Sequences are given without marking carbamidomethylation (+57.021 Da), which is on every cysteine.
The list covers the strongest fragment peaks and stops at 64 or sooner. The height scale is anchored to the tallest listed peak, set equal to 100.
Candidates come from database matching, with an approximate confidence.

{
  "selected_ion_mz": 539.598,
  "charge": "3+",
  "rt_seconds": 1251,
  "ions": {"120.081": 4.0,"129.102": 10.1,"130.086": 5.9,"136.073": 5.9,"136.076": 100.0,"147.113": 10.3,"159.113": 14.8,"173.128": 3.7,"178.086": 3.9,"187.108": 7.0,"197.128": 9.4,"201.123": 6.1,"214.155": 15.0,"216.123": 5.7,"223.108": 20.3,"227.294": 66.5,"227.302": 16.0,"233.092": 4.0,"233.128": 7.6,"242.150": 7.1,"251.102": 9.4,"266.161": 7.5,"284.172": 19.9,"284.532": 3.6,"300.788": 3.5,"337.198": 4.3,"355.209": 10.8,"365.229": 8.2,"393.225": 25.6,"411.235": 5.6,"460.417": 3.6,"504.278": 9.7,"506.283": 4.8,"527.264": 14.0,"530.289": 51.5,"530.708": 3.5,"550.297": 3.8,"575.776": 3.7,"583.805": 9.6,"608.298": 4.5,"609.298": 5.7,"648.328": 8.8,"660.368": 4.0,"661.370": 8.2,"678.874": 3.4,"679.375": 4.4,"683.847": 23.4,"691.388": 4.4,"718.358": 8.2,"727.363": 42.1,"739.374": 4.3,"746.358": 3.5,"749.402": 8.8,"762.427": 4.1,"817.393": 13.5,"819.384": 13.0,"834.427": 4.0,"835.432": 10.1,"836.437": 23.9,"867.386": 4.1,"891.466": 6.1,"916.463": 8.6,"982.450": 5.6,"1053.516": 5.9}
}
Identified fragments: y1 +K at 147.113, y5 at 609.298, y6 +H at 746.358, y7 +A at 817.393, y8 +V at 916.463, y9 +H at 1053.516, y9++ at 527.264, y10++ +L at 583.805, y11++ +E at 648.328, y12++ +A at 683.847, y13++ +S at 727.363, b2 +YS at 251.102, y1-H2O at 129.102, y1-NH3 at 130.086, y2-NH3 at 201.123, y13-H2O++ at 718.358, b2-H2O at 233.092, a2 at 223.108, immonium Y at 136.076
Sequence: YSAELHVAHW[+3.9949]NSAK - good, 85% / another sequence or form - speculative, 15%
Intensity explained: 41%
Bonds covered: 10 of 13
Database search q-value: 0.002
Protein's organism: Homo sapiens
Precursor neutral mass: 1615.772 Da
Order not shown by the fragments: W10-A13

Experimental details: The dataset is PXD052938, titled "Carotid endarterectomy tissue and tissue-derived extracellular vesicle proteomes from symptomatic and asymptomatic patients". Source species: Homo sapiens. The digest was prepared with trypsin. Instrument = Orbitrap Exploris 480; fragmentation = HCD.